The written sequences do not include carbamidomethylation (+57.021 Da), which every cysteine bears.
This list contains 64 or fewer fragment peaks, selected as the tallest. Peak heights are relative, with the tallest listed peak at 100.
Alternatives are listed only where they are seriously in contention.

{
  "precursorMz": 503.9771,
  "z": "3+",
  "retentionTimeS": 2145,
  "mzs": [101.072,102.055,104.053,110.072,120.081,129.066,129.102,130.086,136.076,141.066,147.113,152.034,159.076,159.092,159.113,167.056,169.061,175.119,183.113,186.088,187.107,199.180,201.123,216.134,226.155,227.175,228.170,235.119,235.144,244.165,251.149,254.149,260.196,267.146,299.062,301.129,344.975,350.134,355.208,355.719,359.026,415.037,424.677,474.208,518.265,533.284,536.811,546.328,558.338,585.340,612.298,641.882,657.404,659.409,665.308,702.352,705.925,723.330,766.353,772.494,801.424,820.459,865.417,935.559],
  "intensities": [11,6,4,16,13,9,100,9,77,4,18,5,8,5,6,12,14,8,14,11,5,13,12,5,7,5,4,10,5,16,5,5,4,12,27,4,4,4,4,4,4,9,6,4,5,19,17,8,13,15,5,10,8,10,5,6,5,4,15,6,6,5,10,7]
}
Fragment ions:
mz,ion
147.113,y1
244.165,y2
546.328,y5
659.409,y6
772.494,y7
935.559,y8
536.811,y9^2
585.340,y10^2
641.882,y11^2
705.925,y12^2
228.170,b2
129.102,y1-18
130.086,y1-17
226.155,y2-18
558.338,b5-17
110.072,immonium H
136.076,immonium Y
Sequence: VKLPHYLLSSKPK
Chance of being right: 0.99
Alternatives: n/a
Elemental formula: C72H120N18O17; Monoisotopic mass: 1508.9079 Da; Intensity explained: 48%; Protein's organism: Homo sapiens; Observed mass: 1508.909 Da; Stretches of unproven order: S9-K11

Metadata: The sample was taken from Homo sapiens. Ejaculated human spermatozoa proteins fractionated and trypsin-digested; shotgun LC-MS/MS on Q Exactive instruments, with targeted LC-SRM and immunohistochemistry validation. Sample details: material: ejaculated spermatozoa. The enzyme used for digestion was trypsin. MS2 fragmentation method: HCD.